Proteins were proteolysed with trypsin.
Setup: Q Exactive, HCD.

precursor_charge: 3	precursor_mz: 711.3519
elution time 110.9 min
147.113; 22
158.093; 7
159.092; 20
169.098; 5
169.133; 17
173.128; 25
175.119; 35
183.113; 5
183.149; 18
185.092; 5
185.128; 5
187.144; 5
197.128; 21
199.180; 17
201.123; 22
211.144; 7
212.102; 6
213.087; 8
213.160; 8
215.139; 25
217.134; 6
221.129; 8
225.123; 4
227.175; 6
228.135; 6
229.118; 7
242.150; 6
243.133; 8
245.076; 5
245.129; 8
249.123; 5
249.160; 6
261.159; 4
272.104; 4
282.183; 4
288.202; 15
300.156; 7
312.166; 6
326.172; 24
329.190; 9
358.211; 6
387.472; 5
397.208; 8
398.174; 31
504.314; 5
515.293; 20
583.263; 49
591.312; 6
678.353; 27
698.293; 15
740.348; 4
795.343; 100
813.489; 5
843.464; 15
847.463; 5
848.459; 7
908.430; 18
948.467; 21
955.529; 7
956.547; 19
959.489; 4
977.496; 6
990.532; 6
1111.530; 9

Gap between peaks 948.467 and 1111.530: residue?
A gap of 163.063 fits tyrosine (Y), residue mass 163.063.

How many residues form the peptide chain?
17 residues.

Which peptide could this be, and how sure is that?
SLDKFIEDYLLPDTC[Carbamidomethyl]FR
Assignment confidence: very high

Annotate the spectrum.
y1 = 175.119, y4 = 583.263, y5 = 698.293, y6 = 795.343, y6²⁺ = 398.174, y7 = 908.430, b2 = 201.123, b5 = 591.312, b8 = 948.467, b9 = 1111.530, y1-NH3 = 158.093, b2-H2O = 183.113, a2 = 173.128, internal LP-CO = 183.149, internal PD-CO = 185.092, internal LL-CO = 199.180, internal LP = 211.144, internal PD = 213.087, internal IE-CO = 215.139, internal IE-H2O = 225.123, internal LL = 227.175, internal LD = 229.118, internal IE = 243.133, internal ED = 245.076, internal FI = 261.159, internal LPD = 326.172

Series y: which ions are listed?
y1, y4, y5, y6 and y7.

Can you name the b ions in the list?
b2, b5, b8 and b9.

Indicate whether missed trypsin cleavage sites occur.
Yes, 1: after K4.

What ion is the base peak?
Peak m/z 795.343 -> y6: the last 6 residues (PDTCFR), charge 1+.